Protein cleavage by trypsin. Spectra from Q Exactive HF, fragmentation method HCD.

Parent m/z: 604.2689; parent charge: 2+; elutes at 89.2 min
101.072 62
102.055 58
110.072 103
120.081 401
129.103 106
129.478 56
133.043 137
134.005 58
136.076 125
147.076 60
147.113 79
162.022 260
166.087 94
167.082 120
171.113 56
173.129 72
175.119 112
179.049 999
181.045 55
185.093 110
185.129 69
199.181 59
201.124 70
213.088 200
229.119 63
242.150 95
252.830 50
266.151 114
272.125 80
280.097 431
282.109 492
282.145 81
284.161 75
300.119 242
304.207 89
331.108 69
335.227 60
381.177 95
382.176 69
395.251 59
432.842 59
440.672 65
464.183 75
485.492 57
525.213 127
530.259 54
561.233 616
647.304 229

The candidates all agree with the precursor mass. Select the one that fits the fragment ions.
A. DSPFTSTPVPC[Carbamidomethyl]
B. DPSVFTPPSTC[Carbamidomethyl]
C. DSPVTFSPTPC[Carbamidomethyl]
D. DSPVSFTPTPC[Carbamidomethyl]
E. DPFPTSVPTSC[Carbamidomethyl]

Choose B, DPSVFTPPSTC[Carbamidomethyl]. Matched b and y ions per candidate: 2 for A, 7 for B, 4 for C, 2 for D and 3 for E.

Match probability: 99%
Annotation:
* 120.081 = imm. F
* 133.043 = imm. C(cam)
* 179.049 = y1
* 185.093 = a2
* 213.088 = b2
* 266.151 = internal PSV-H2O
* 272.125 = a3
* 280.097 = y2
* 282.109 = b3-H2O
* 282.145 = internal PPS
* 284.161 = internal PSV
* 300.119 = b3
* 381.177 = b4-H2O
* 464.183 = y4
* 561.233 = y5
* 647.304 = b6